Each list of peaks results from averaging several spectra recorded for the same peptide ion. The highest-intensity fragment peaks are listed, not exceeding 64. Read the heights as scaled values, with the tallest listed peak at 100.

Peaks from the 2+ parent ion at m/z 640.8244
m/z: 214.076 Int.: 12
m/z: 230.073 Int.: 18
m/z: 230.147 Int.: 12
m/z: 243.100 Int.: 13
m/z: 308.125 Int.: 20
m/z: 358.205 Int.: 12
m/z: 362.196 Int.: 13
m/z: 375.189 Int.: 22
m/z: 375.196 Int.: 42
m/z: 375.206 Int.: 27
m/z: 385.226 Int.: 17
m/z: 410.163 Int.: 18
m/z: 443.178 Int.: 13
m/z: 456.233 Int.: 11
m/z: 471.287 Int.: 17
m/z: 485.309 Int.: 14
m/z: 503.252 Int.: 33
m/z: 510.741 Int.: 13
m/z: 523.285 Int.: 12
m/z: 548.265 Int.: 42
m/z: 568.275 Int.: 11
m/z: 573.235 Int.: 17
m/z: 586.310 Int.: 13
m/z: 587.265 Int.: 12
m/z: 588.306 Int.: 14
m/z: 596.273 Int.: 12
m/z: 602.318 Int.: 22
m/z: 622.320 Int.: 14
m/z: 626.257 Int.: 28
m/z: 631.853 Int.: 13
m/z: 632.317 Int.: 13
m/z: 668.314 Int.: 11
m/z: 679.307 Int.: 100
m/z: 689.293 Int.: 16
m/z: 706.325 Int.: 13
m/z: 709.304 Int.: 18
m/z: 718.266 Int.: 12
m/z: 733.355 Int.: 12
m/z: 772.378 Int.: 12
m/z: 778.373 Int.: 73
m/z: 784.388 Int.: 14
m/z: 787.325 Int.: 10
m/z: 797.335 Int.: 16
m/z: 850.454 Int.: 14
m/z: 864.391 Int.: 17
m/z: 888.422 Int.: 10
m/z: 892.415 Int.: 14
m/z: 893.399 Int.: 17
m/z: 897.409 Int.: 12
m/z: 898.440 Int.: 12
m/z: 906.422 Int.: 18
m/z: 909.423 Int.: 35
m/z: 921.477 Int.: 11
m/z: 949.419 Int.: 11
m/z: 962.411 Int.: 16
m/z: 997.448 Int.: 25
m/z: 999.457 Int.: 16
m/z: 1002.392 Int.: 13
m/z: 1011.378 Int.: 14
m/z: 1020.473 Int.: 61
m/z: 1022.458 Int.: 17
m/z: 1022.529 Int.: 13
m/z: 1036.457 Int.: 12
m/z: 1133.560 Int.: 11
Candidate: FLNQVMTSGQR
Confidence in the match: very strong, 99%
PTMs: none | Formula: C54H89N17O17S | Calculated mass: 1279.6343 Da | Share of listed intensity explained: 36% | Residues the ladder does not order: T7-R11
Annotated peaks:
m/z: 214.076 Int.: 12 (none)
m/z: 230.073 Int.: 18 (none)
m/z: 230.147 Int.: 12 (none)
m/z: 243.100 Int.: 13 (none)
m/z: 308.125 Int.: 20 (none)
m/z: 358.205 Int.: 12 (none)
m/z: 362.196 Int.: 13 (none)
m/z: 375.189 Int.: 22 (none)
m/z: 375.196 Int.: 42 (b3)
m/z: 375.206 Int.: 27 (none)
m/z: 385.226 Int.: 17 (none)
m/z: 410.163 Int.: 18 (none)
m/z: 443.178 Int.: 13 (none)
m/z: 456.233 Int.: 11 (none)
m/z: 471.287 Int.: 17 (none)
m/z: 485.309 Int.: 14 (none)
m/z: 503.252 Int.: 33 (b4)
m/z: 510.741 Int.: 13 (y9²⁺)
m/z: 523.285 Int.: 12 (none)
m/z: 548.265 Int.: 42 (y5)
m/z: 568.275 Int.: 11 (none)
m/z: 573.235 Int.: 17 (none)
m/z: 586.310 Int.: 13 (none)
m/z: 587.265 Int.: 12 (none)
m/z: 588.306 Int.: 14 (none)
m/z: 596.273 Int.: 12 (none)
m/z: 602.318 Int.: 22 (b5)
m/z: 622.320 Int.: 14 (none)
m/z: 626.257 Int.: 28 (none)
m/z: 631.853 Int.: 13 (none)
m/z: 632.317 Int.: 13 (none)
m/z: 668.314 Int.: 11 (none)
m/z: 679.307 Int.: 100 (y6)
m/z: 689.293 Int.: 16 (none)
m/z: 706.325 Int.: 13 (none)
m/z: 709.304 Int.: 18 (none)
m/z: 718.266 Int.: 12 (none)
m/z: 733.355 Int.: 12 (b6)
m/z: 772.378 Int.: 12 (none)
m/z: 778.373 Int.: 73 (y7)
m/z: 784.388 Int.: 14 (none)
m/z: 787.325 Int.: 10 (none)
m/z: 797.335 Int.: 16 (none)
m/z: 850.454 Int.: 14 (none)
m/z: 864.391 Int.: 17 (none)
m/z: 888.422 Int.: 10 (y8-H2O)
m/z: 892.415 Int.: 14 (none)
m/z: 893.399 Int.: 17 (none)
m/z: 897.409 Int.: 12 (none)
m/z: 898.440 Int.: 12 (none)
m/z: 906.422 Int.: 18 (y8)
m/z: 909.423 Int.: 35 (none)
m/z: 921.477 Int.: 11 (none)
m/z: 949.419 Int.: 11 (none)
m/z: 962.411 Int.: 16 (none)
m/z: 997.448 Int.: 25 (none)
m/z: 999.457 Int.: 16 (none)
m/z: 1002.392 Int.: 13 (none)
m/z: 1011.378 Int.: 14 (none)
m/z: 1020.473 Int.: 61 (y9)
m/z: 1022.458 Int.: 17 (none)
m/z: 1022.529 Int.: 13 (none)
m/z: 1036.457 Int.: 12 (none)
m/z: 1133.560 Int.: 11 (y10)

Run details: The sample analysed here came from Zea mays. Precursor fragmentation: CID.